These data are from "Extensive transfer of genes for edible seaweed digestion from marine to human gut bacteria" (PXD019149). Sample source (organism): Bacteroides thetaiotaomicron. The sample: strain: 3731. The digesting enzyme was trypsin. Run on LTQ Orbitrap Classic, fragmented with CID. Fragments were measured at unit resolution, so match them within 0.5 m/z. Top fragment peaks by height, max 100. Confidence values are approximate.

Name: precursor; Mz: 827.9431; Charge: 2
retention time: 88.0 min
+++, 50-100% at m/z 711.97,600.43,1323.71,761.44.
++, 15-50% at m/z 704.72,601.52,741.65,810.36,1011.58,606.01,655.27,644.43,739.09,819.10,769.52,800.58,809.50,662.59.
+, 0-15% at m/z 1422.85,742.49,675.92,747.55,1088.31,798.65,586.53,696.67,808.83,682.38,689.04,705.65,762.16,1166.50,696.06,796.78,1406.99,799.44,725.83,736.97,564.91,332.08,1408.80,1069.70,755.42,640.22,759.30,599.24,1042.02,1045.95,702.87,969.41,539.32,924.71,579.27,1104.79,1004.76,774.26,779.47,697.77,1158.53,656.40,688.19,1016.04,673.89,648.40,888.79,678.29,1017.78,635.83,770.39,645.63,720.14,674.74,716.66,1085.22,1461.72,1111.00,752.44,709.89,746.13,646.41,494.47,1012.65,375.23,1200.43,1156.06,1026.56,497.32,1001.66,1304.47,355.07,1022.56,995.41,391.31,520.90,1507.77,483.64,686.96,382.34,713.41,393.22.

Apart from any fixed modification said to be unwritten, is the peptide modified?
No, none.

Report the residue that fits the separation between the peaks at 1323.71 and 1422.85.
For a gap of 99.14, the match is valine (V), with residue mass 99.07.

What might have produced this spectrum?
- LGLNVFSDNHLIVVD [firm, 99%]

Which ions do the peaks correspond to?
332.08 y3, 497.32 b5, 606.01 b11²⁺, 644.43 b6, 662.59 b12²⁺, 711.97 b13²⁺, 713.41 b7-H2O, 761.44 b14²⁺, 809.50 y7, 819.10 parent-H2O²⁺, 1011.58 y9, 1012.65 y9+i, 1158.53 y10, 1323.71 b12, 1422.85 b13

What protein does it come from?
Glutaminase (glsA, Q8A4M8), residues 307 to 321.